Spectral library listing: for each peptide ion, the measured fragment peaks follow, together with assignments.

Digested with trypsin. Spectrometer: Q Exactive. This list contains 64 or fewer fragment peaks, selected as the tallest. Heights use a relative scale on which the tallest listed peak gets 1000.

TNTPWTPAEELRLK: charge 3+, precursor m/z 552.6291
120.081 546
125.071 118
129.066 196
129.102 1000 <y1-H2O>
130.065 201
132.102 104
136.076 477
141.066 110
141.102 161
145.097 110
147.113 106 <y1>
155.082 198
157.133 104
159.077 122
159.091 713 <immonium W>
169.097 159
169.134 131
171.077 133
171.113 111
173.093 159
173.129 631
175.119 347
183.149 151
185.092 134
185.165 116
187.107 142
195.113 143
197.128 149
199.072 105 <b2-NH3>
199.107 122
200.140 105 <y3-NH3²⁺>
201.090 129
201.123 609
213.087 144
215.102 109
215.139 117
216.098 457 <b2>
216.720 204
229.119 225
229.161 112
238.119 123
240.134 144
242.169 148
245.093 425
256.146 208
262.120 114
284.139 370
284.696 102
288.202 102
297.704 170
328.113 106
373.255 112
385.186 128 <int TPW>
478.283 194 <y8²⁺>
529.383 172 <y4>
543.365 172
543.859 137
596.263 154
641.325 143
658.429 168 <y5>
787.468 197 <y6>
858.508 161 <y7>
955.558 647 <y8>
1056.609 187 <y9>
Reliability: secure